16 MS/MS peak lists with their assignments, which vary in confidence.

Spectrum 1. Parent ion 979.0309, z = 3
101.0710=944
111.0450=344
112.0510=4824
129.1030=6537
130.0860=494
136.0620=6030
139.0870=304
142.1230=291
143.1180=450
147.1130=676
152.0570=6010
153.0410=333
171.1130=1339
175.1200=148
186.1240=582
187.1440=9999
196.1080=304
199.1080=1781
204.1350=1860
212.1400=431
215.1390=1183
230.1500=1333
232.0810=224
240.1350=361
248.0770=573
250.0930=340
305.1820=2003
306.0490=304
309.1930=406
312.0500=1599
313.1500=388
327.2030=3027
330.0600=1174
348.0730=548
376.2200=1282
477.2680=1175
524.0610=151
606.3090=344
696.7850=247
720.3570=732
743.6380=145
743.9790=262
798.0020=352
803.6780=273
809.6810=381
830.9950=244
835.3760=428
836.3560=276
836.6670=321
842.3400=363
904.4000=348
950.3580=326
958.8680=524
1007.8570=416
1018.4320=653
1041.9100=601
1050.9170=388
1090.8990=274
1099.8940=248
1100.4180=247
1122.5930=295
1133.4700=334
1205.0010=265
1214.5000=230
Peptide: TLPT[+79.9663]KPSSDKGDDS[+79.9663]DDNS[+79.9663]DNETATGK (very weak, 20%) or TLPT[+79.9663]KPSS[+79.9663]DKGDDSDDNS[+79.9663]DNETATGK (very weak, 15%) or TLPT[+79.9663]KPS[+79.9663]SDKGDDSDDNS[+79.9663]DNETATGK (very weak, 15%) or TLPTKPS[+79.9663]SDKGDDS[+79.9663]DDNS[+79.9663]DNETATGK (very weak, 10%)
The site of the modification is ambiguous.
Peak assignments, taking the likeliest candidate: 147.1130 [y1] | 204.1350 [y2] | 305.1820 [y3] | 376.2200 [y4] | 477.2680 [y5] | 606.3090 [y6] | 720.3570 [y7] | 835.3760 [y8] | 215.1390 [b2] | 129.1030 [y1-H2O] | 130.0860 [y1-NH3] | 186.1240 [y2-H2O] | 904.4000 [y9-H3PO4] | 1133.4700 [y11-H3PO4] | 187.1440 [a2]

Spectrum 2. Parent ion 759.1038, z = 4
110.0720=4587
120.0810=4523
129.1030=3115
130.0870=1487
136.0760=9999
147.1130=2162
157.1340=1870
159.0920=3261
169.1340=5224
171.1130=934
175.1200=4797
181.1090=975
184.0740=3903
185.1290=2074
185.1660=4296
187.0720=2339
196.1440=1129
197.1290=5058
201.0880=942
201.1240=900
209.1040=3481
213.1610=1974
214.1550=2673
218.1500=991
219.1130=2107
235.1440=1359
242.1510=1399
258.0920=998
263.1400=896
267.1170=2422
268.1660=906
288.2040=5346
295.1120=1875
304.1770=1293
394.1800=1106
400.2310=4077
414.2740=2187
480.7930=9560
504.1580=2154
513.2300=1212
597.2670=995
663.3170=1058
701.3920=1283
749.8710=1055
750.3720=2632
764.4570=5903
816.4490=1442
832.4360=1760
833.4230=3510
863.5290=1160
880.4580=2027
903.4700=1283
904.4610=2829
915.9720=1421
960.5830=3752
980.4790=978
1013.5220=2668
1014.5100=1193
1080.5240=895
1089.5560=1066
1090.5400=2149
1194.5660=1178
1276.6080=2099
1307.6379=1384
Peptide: YMVYVN[+0.9840]DGLYGNFSSIMFDHQHPVAK (very weak, 25%) or YMVYVNDGLYGNFSSIMFDHQHPVAK as its M+1 isotope (very weak, 20%) or YMVYVNDGLYGN[+0.9840]FSSIMFDHQHPVAK (very weak, 15%)
Deamidation and a 13C precursor both add about 1 Da.
Peak assignments, taking the likeliest candidate: 147.1130 [y1] | 218.1500 [y2] | 414.2740 [y4] | 816.4490 [y7] | 295.1120 [b2] | 394.1800 [b3] | 129.1030 [y1-H2O] | 130.0870 [y1-NH3] | 201.1240 [y2-NH3] | 267.1170 [a2] | 268.1660 [internal-PVA] | 110.0720 [immonium H] | 120.0810 [immonium F] | 136.0760 [immonium Y]

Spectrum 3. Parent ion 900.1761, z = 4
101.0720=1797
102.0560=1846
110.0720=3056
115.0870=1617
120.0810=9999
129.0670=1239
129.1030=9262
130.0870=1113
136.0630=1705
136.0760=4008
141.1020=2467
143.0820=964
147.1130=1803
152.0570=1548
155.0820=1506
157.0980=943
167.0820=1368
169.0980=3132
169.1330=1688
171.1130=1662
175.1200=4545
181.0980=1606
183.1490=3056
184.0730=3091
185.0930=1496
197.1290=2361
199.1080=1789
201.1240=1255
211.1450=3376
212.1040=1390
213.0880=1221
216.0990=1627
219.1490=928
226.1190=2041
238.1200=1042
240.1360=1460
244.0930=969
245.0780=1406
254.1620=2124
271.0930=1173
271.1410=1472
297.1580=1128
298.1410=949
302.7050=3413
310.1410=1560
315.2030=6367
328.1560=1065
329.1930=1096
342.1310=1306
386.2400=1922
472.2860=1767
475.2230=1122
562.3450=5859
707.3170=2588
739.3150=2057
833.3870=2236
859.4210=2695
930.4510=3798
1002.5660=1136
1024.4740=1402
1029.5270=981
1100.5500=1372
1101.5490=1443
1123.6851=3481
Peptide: TNGT[+79.9663]ATTLPLLKPLVEYGSDDEDGVAGDEATAPAK as its M+1 isotope (very weak, 15%) or TNGTATT[+79.9663]LPLLKPLVEYGSDDEDGVAGDEATAPAK as its M+1 isotope (very weak, 15%) or TNGTAT[+79.9663]TLPLLKPLVEYGSDDEDGVAGDEATAPAK as its M+1 isotope (very weak, 15%) or TNGTATTLPLLKPLVEY[+79.9663]GSDDEDGVAGDEATAPAK as its M+1 isotope (very weak, 5%)
The site of the modification is ambiguous.
Peak assignments, taking the likeliest candidate: 147.1130 [y1] | 315.2030 [y3] | 386.2400 [y4] | 859.4210 [y9] | 930.4510 [y10] | 1029.5270 [y11] | 216.0990 [b2] | 129.1030 [y1-H2O] | 130.0870 [y1-NH3] | 201.1240 [y2-NH3] | 102.0560 [immonium E] | 136.0760 [immonium Y]

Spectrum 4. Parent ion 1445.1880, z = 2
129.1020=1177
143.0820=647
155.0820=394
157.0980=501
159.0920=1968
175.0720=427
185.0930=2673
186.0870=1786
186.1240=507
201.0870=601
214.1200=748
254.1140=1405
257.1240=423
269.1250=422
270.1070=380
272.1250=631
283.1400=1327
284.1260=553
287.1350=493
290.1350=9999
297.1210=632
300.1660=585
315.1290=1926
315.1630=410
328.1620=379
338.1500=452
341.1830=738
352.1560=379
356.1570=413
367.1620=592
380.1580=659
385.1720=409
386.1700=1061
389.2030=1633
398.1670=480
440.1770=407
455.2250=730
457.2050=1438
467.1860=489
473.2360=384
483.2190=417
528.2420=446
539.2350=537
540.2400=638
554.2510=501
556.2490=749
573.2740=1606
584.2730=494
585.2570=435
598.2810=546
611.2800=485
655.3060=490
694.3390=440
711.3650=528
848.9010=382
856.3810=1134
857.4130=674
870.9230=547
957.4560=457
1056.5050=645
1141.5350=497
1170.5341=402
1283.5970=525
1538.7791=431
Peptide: WSNGKPGETVNLSSANAAAAAENATSVPSS as its M+1 isotope (moderate, 80%) or WSNGKPGETVNLSSANAAAAAEN[+0.9840]ATSVPSS (very weak, 5%)
Deamidation and a 13C precursor both add about 1 Da.
Peak assignments, taking the likeliest candidate: 290.1350 [y3] | 389.2030 [y4] | 573.2740 [b5] | 856.3810 [b8] | 957.4560 [b9] | 1056.5050 [b10] | 1170.5341 [b11] | 857.4130 [b17++] | 175.0720 [y2-H2O] | 272.1250 [y3-H2O] | 556.2490 [b5-NH3] | 848.9010 [b17-NH3++] | 214.1200 [internal-AAA] | 257.1240 [internal-ANA] | 269.1250 [internal-NAT-H2O] | 287.1350 [internal-NAT] | 297.1210 [internal-AEN-H2O] | 300.1660 [internal-NGK] | 315.1290 [internal-AEN] | 315.1630 [internal-TVN] | 328.1620 [internal-ANAA] | 385.1720 [internal-PGET] | 598.2810 [internal-PGETVN] | 159.0920 [immonium W]

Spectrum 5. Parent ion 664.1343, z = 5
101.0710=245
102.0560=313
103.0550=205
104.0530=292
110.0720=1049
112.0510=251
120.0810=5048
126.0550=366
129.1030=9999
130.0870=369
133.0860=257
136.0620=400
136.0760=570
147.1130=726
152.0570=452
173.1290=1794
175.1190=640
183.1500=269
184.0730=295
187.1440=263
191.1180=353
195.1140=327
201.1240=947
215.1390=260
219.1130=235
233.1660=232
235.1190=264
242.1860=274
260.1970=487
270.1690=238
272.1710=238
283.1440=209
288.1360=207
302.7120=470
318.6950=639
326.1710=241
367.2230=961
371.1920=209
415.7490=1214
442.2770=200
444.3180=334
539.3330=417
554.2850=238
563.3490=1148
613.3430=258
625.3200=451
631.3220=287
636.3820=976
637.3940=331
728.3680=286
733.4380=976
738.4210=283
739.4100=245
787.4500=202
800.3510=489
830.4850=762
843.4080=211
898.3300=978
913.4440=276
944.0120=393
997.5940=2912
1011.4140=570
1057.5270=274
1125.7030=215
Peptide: RS[+79.9663]SATAEDLFASITLDDRPSGSKPPPPPVAR as its M+1 isotope (very weak, 35%) or RSS[+79.9663]ATAEDLFASITLDDRPSGSKPPPPPVAR as its M+1 isotope (very weak, 35%) or RSSAT[+79.9663]AEDLFASITLDDRPSGSKPPPPPVAR as its M+1 isotope (very weak, 20%)
The site of the modification is ambiguous.
Peak assignments, taking the likeliest candidate: 175.1190 [y1] | 442.2770 [y4] | 539.3330 [y5] | 270.1690 [y5++] | 636.3820 [y6] | 318.6950 [y6++] | 733.4380 [y7] | 367.2230 [y7++] | 830.4850 [y8] | 415.7490 [y8++] | 944.0120 [y18++] | 898.3300 [b8] | 1011.4140 [b9] | 800.3510 [b8-H3PO4] | 913.4440 [b9-H3PO4] | 102.0560 [immonium E] | 120.0810 [immonium F]

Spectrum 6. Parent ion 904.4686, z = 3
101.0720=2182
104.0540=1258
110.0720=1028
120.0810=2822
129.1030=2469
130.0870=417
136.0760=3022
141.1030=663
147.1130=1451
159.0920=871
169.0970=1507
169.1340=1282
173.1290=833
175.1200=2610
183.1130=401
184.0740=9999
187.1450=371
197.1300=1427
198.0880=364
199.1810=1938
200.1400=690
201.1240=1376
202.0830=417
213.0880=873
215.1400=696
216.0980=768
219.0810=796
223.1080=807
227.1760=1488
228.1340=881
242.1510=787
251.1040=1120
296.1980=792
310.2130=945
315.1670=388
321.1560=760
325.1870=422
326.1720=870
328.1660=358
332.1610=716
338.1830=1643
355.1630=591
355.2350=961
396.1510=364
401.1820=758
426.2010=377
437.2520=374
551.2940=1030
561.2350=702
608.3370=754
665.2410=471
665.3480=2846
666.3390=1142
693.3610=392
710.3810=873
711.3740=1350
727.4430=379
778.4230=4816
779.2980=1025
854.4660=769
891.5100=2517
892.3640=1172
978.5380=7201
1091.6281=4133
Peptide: LLQSNTAPAYSMDNLLSLLNNVYR as its M+1 isotope (moderate, 80%)
Peak assignments: 175.1200 [y1] | 338.1830 [y2] | 437.2520 [y3] | 551.2940 [y4] | 778.4230 [y6] | 891.5100 [y7] | 978.5380 [y8] | 1091.6281 [y9] | 227.1760 [b2] | 355.2350 [b3] | 321.1560 [y2-NH3] | 710.3810 [b7-H2O] | 711.3740 [b7-NH3] | 199.1810 [a2] | 141.1030 [internal-AP-CO] | 169.0970 [internal-AP] | 173.1290 [internal-LS-CO] | 183.1130 [internal-LS-H2O] | 184.0740 [internal-SN-H2O] | 198.0880 [internal-QS-H2O] | 200.1400 [internal-NL-CO] | 201.1240 [internal-LS] | 202.0830 [internal-SN] | 216.0980 [internal-QS] | 219.0810 [internal-SM] | 223.1080 [internal-YS-CO] | 228.1340 [internal-NL] | 242.1510 [internal-LQ] | 251.1040 [internal-YS] | 332.1610 [internal-PAY] | 101.0720 [immonium Q] | 104.0540 [immonium M] | 136.0760 [immonium Y]

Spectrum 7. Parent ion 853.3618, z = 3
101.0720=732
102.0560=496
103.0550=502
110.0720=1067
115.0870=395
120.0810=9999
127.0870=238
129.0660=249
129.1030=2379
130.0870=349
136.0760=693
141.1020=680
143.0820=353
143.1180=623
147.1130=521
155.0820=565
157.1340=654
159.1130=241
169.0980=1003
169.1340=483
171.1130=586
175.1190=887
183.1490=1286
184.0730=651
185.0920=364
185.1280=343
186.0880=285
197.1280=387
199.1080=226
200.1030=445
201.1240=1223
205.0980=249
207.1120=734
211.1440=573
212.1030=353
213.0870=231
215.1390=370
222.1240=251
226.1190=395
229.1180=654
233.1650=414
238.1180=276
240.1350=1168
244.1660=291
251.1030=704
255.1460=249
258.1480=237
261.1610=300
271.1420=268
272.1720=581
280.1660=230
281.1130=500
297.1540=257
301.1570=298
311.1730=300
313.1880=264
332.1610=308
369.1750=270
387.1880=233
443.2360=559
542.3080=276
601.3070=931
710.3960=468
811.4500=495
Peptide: unidentified

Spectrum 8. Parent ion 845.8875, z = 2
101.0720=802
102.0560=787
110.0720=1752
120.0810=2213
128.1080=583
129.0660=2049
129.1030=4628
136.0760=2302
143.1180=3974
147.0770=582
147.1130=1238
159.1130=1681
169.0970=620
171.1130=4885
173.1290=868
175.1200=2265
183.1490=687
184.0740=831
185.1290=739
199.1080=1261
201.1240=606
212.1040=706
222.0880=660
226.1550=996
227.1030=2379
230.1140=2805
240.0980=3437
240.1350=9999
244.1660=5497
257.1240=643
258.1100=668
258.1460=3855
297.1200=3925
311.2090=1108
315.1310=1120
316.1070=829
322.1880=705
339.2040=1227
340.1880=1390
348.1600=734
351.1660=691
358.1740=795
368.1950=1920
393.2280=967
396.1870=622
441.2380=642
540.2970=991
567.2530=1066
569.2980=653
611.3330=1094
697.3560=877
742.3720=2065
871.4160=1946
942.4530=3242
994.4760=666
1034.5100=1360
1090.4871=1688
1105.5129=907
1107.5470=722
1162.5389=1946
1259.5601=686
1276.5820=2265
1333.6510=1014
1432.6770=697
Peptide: EQGVNGYAEMAFAFR as its M+1 isotope (very strong, 99%)
Modified residues: none; Theoretical neutral mass: 1688.7617 Da; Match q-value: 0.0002
Peak assignments: 175.1200 [y1] | 322.1880 [y2] | 393.2280 [y3] | 540.2970 [y4] | 611.3330 [y5] | 742.3720 [y6] | 871.4160 [y7] | 942.4530 [y8] | 1105.5129 [y9] | 1162.5389 [y10] | 1276.5820 [y11] | 1432.6770 [y13] | 258.1100 [b2] | 315.1310 [b3] | 1259.5601 [y11-NH3] | 240.0980 [b2-H2O] | 297.1200 [b3-H2O] | 396.1870 [b4-H2O] | 567.2530 [b6-H2O] | 102.0560 [a1] | 230.1140 [a2] | 101.0720 [immonium Q] | 120.0810 [immonium F] | 136.0760 [immonium Y]

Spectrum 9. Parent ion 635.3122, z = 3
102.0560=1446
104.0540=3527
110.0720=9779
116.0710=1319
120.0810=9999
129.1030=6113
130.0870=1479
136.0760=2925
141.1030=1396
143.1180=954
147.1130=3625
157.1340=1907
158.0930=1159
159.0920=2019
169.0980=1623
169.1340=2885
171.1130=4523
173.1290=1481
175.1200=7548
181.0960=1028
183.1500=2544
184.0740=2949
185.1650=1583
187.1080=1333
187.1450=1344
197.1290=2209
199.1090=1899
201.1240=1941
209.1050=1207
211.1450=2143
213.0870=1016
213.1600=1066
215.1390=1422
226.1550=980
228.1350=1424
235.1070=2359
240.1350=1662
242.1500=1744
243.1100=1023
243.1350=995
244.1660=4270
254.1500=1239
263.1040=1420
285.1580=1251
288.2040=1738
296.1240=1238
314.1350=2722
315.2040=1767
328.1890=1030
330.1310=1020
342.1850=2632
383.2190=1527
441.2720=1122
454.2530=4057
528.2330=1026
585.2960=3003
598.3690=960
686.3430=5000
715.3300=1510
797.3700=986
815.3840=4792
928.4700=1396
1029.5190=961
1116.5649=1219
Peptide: MPLMGNAASTLETMAAHR as its M+2 isotope (very strong, 98%)
Modified residues: none; Theoretical neutral mass: 1900.8958 Da; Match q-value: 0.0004
Peak assignments: 175.1200 [y1] | 383.2190 [y3] | 454.2530 [y4] | 585.2960 [y5] | 686.3430 [y6] | 815.3840 [y7] | 928.4700 [y8] | 1029.5190 [y9] | 342.1850 [b3] | 715.3300 [b7] | 158.0930 [y1-NH3] | 797.3700 [y7-H2O] | 243.1100 [internal-GNA] | 102.0560 [immonium E] | 104.0540 [immonium M] | 110.0720 [immonium H]

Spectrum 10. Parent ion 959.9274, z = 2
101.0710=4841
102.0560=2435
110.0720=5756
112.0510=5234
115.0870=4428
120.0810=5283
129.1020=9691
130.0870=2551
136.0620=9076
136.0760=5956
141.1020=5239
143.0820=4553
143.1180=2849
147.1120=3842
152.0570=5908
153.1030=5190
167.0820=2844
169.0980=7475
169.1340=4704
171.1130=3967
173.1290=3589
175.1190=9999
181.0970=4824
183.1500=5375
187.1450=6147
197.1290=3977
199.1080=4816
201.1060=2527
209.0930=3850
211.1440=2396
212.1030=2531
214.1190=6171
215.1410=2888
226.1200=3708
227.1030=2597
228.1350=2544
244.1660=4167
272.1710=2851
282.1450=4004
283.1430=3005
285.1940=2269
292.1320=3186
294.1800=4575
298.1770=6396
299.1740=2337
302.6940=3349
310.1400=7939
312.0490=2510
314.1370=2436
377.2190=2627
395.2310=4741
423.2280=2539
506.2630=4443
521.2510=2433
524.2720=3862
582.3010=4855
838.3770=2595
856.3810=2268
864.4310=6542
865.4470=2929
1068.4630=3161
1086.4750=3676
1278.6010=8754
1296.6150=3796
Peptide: EPTLT[+79.9663]PITETSEYSNR as its M+1 isotope (weak, 55%) or EPT[+79.9663]LTPITETSEYSNR as its M+1 isotope (very weak, 20%)
The site of the modification is ambiguous.
Peak assignments, taking the likeliest candidate: 175.1190 [y1] | 856.3810 [y7] | 1086.4750 [y9] | 1296.6150 [y11] | 227.1030 [b2] | 521.2510 [y4-H2O] | 838.3770 [y7-H2O] | 1068.4630 [y9-H2O] | 1278.6010 [y11-H2O] | 209.0930 [b2-H2O] | 310.1400 [b3-H2O] | 423.2280 [b4-H2O] | 524.2720 [b5-H3PO4] | 102.0560 [a1] | 199.1080 [a2] | 136.0760 [immonium Y]

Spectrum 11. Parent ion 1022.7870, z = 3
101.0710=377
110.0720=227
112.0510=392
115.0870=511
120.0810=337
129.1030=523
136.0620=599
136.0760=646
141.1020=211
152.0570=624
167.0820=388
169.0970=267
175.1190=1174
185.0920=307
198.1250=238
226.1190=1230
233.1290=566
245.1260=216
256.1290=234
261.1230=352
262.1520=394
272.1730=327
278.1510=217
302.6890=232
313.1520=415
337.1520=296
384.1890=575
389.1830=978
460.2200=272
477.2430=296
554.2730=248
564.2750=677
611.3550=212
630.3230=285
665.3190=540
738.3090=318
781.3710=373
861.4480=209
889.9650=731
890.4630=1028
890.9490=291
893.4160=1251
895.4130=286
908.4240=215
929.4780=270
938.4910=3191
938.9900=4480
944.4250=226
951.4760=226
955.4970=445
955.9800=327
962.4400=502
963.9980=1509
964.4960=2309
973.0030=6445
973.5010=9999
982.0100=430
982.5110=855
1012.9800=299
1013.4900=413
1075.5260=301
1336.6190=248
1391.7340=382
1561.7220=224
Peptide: YDPYQAGLNPSAQPQSSSIS[+79.9663]PMTSSQSR as its M+2 isotope (strong, 85%)
Modified residues: phosphorylation on S20; Theoretical neutral mass: 3063.3281 Da
Peak assignments: 175.1190 [y1] | 262.1520 [y2] | 477.2430 [y4] | 564.2750 [y5] | 665.3190 [y6] | 893.4160 [y8] | 738.3090 [b6] | 908.4240 [b8] | 245.1260 [y2-NH3] | 460.2200 [y4-NH3] | 962.4400 [y9-H3PO4] | 1075.5260 [y10-H3PO4] | 1336.6190 [y13-H3PO4] | 1561.7220 [y15-H3PO4] | 781.3710 [y15-H3PO4++] | 101.0710 [immonium Q] | 136.0760 [immonium Y]

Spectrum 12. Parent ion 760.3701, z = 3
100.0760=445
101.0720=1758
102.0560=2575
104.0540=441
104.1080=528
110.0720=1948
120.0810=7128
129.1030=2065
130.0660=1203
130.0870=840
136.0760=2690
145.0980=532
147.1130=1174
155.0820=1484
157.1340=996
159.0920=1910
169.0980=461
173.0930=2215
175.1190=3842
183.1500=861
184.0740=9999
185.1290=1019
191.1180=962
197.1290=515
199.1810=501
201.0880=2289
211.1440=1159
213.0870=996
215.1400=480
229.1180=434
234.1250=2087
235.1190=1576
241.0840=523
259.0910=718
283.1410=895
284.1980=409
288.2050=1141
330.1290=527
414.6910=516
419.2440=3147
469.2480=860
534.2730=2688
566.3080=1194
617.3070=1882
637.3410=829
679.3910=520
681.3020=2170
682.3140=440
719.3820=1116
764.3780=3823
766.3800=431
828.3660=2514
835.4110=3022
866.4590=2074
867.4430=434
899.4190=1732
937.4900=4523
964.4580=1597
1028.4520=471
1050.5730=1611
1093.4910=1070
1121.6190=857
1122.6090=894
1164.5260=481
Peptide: ATQAPHLFAIAEEAFM[+15.9949]DMLR as its M+1 isotope (very strong, 99%)
Modified residues: oxidation on M16; Theoretical neutral mass: 2277.0922 Da; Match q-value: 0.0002
Peak assignments: 175.1190 [y1] | 288.2050 [y2] | 419.2440 [y3] | 534.2730 [y4] | 681.3020 [y5] | 828.3660 [y6] | 414.6910 [y6++] | 899.4190 [y7] | 1028.4520 [y8] | 173.0930 [b2] | 469.2480 [b5] | 719.3820 [b7] | 866.4590 [b8] | 937.4900 [b9] | 1050.5730 [b10] | 1121.6190 [b11] | 764.3780 [y6-CH4SO] | 835.4110 [y7-CH4SO] | 964.4580 [y8-CH4SO] | 155.0820 [b2-H2O] | 283.1410 [b3-H2O] | 617.3070 [b12-NH3++] | 145.0980 [a2] | 157.1340 [internal-AI-CO] | 169.0980 [internal-AP] | 185.1290 [internal-AI] | 201.0880 [internal-AE] | 235.1190 [internal-PH] | 241.0840 [internal-EE-H2O] | 259.0910 [internal-EE] | 330.1290 [internal-AEE] | 566.3080 [internal-PHLFA] | 679.3910 [internal-PHLFAI] | 101.0720 [immonium Q] | 102.0560 [immonium E] | 104.0540 [immonium M] | 110.0720 [immonium H] | 120.0810 [immonium F]

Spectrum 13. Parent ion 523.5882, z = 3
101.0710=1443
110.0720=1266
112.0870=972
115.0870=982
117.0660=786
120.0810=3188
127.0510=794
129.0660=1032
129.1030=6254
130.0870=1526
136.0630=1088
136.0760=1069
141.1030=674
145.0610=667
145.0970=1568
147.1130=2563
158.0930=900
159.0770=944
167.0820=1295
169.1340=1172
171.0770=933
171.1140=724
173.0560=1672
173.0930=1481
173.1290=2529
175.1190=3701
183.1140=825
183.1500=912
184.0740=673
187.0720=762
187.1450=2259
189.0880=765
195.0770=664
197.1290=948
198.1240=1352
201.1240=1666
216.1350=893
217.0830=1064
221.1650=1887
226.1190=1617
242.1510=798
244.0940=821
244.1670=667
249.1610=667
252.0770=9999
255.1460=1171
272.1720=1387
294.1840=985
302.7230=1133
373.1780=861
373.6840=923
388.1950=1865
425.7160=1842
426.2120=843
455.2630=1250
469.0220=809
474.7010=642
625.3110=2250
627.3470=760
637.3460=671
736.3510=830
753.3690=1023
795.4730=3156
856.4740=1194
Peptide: TSSNNSVHTANPNPK as its M+1 isotope (moderate, 70%)
Peak assignments: 147.1130 [y1] | 244.1670 [y2] | 455.2630 [y4] | 189.0880 [b2] | 129.1030 [y1-H2O] | 130.0870 [y1-NH3] | 171.0770 [b2-H2O] | 110.0720 [immonium H]

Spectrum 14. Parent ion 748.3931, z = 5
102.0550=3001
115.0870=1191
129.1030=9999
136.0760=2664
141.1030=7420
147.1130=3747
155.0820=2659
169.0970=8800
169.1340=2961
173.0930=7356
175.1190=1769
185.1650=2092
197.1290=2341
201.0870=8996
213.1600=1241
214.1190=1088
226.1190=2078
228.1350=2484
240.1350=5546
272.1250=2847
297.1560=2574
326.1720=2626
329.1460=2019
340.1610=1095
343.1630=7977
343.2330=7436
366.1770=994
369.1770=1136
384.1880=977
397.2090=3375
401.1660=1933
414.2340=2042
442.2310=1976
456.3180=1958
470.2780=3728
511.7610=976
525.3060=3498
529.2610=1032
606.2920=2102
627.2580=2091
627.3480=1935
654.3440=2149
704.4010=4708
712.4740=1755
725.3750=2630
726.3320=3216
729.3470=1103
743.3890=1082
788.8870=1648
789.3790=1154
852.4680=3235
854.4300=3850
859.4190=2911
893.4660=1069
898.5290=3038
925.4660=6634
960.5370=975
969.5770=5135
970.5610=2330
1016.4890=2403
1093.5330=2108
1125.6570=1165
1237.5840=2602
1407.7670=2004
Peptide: AEAEKPVEAPAPAAEEEVKSPGAAPANGVAADQKLPVK as its M+1 isotope (strong, 90%)
Modified residues: none; Theoretical neutral mass: 3735.9319 Da; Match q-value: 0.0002
Peak assignments: 147.1130 [y1] | 343.2330 [y3] | 456.3180 [y4] | 712.4740 [y6] | 898.5290 [y8] | 969.5770 [y9] | 1125.6570 [y11] | 704.4010 [y14++] | 852.4680 [y18++] | 201.0870 [b2] | 272.1250 [b3] | 401.1660 [b4] | 529.2610 [b5] | 725.3750 [b7] | 854.4300 [b8] | 925.4660 [b9] | 511.7610 [b10++] | 1093.5330 [b11] | 129.1030 [y1-H2O] | 173.0930 [a2] | 226.1190 [internal-PGA] | 228.1350 [internal-GVA] | 240.1350 [internal-APA] | 297.1560 [internal-PGAA] | 326.1720 [internal-PVE] | 340.1610 [internal-PANG] | 369.1770 [internal-EAPA] | 397.2090 [internal-PVEA] | 627.2580 [internal-PAAEEE] | 102.0550 [immonium E]

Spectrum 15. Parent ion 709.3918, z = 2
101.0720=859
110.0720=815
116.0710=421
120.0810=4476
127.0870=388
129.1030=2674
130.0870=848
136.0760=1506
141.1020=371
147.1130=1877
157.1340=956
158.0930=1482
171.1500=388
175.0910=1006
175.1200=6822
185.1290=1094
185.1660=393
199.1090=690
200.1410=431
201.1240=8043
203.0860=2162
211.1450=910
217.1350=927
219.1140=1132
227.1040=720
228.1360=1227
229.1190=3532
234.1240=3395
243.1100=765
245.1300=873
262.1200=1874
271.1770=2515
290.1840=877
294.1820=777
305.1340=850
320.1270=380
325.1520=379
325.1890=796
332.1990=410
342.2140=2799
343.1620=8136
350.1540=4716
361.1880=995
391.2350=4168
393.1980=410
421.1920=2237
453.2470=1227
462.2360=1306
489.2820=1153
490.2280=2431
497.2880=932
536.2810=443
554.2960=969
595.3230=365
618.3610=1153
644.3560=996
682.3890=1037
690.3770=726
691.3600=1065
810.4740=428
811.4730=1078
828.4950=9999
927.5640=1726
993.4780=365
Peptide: DINFVPLNQTKK as its M+1 isotope (very strong, 99%)
Modified residues: none; Theoretical neutral mass: 1415.7773 Da; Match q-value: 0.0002
Peak assignments: 147.1130 [y1] | 618.3610 [y5] | 828.4950 [y7] | 927.5640 [y8] | 229.1190 [b2] | 343.1620 [b3] | 490.2280 [b4] | 129.1030 [y1-H2O] | 130.0870 [y1-NH3] | 811.4730 [y7-NH3] | 325.1520 [b3-H2O] | 201.1240 [a2] | 462.2360 [a4] | 325.1890 [internal-PLN] | 361.1880 [internal-NFV] | 453.2470 [internal-PLNQ] | 554.2960 [internal-PLNQT] | 682.3890 [internal-PLNQTK] | 101.0720 [immonium Q] | 120.0810 [immonium F]

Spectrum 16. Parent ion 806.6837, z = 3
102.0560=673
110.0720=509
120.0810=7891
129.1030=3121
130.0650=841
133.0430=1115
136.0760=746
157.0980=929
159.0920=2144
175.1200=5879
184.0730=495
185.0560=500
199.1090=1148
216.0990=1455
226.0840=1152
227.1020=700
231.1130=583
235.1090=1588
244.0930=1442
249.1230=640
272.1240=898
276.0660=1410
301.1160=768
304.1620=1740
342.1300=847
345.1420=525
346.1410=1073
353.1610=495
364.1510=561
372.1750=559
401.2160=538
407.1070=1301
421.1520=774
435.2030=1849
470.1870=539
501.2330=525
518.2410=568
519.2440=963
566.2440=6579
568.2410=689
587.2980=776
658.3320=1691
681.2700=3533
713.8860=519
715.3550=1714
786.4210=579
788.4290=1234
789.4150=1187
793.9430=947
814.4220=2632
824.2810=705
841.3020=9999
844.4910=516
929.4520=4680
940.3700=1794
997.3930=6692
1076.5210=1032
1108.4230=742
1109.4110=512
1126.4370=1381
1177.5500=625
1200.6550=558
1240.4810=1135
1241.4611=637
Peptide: KGNTWAGVDFTNEGVC[+57.0215]DMMER as its M+1 isotope (strong, 95%)
Modified residues: carbamidomethylation on C16; Theoretical neutral mass: 2416.0246 Da; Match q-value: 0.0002
Peak assignments: 175.1200 [y1] | 304.1620 [y2] | 435.2030 [y3] | 566.2440 [y4] | 681.2700 [y5] | 841.3020 [y6] | 421.1520 [y6++] | 940.3700 [y7] | 997.3930 [y8] | 1126.4370 [y9] | 1240.4810 [y10] | 401.2160 [b4] | 587.2980 [b5] | 658.3320 [b6] | 715.3550 [b7] | 814.4220 [b8] | 929.4520 [b9] | 1076.5210 [b10] | 824.2810 [y6-NH3] | 1108.4230 [y9-H2O] | 1109.4110 [y9-NH3] | 129.1030 [internal-GV-CO] | 157.0980 [internal-GV] | 216.0990 [internal-NT] | 226.0840 [internal-NE-H2O] | 231.1130 [internal-FT-H2O] | 244.0930 [internal-NE] | 249.1230 [internal-FT] | 272.1240 [internal-GVD] | 276.0660 [internal-C[+57.0215]D] | 301.1160 [internal-NEG] | 345.1420 [internal-TNE] | 346.1410 [internal-DFT-H2O] | 364.1510 [internal-DFT] | 407.1070 [internal-C[+57.0215]DM] | 102.0560 [immonium E] | 120.0810 [immonium F] | 133.0430 [immonium C(cam)] | 159.0920 [immonium W]

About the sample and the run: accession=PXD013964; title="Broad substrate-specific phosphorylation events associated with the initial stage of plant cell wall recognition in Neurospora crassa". The sample was prepared from Neurospora crassa. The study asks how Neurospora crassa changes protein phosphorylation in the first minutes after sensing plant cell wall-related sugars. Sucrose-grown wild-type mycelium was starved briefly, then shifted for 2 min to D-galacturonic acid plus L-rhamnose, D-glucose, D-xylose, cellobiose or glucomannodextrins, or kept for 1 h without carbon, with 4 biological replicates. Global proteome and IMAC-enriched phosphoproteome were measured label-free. Enzyme used for proteolysis: trypsin. Which instrument? Q Exactive.